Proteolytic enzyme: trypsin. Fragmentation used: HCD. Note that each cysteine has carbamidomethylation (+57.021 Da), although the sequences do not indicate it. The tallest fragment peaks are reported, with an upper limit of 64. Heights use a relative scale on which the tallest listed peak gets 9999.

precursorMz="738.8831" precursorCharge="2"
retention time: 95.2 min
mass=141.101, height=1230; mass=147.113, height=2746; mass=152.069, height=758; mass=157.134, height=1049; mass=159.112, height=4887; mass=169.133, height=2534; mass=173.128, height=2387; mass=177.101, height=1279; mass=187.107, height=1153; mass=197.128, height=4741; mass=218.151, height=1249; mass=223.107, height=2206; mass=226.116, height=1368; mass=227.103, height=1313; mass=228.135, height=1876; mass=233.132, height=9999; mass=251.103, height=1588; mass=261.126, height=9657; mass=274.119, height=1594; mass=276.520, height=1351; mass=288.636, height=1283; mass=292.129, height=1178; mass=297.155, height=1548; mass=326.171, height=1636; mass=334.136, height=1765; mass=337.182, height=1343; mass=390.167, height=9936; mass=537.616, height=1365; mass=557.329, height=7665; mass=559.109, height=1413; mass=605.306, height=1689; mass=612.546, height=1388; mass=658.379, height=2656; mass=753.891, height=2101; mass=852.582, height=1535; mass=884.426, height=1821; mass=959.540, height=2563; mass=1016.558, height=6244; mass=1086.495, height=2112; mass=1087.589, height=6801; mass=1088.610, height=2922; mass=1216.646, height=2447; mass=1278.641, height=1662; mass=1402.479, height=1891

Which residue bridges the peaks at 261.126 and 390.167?
The gap comes to 129.041. The residue that fits is glutamate (E), residue mass 129.043.

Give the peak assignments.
[(147.113, "y1"), (218.151, "y2"), (557.329, "y5"), (658.379, "y6"), (959.540, "y9"), (1016.558, "y10"), (1087.589, "y11"), (1216.646, "y12"), (261.126, "b2"), (390.167, "b3"), (197.128, "b2-64"), (326.171, "b3-64"), (233.132, "a2"), (227.103, "internal PE")]

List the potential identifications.
M(ox)LEAGTSITPELAK
Match probability: 99%

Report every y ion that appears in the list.
y1, y2, y5, y6, y9, y10, y11 and y12.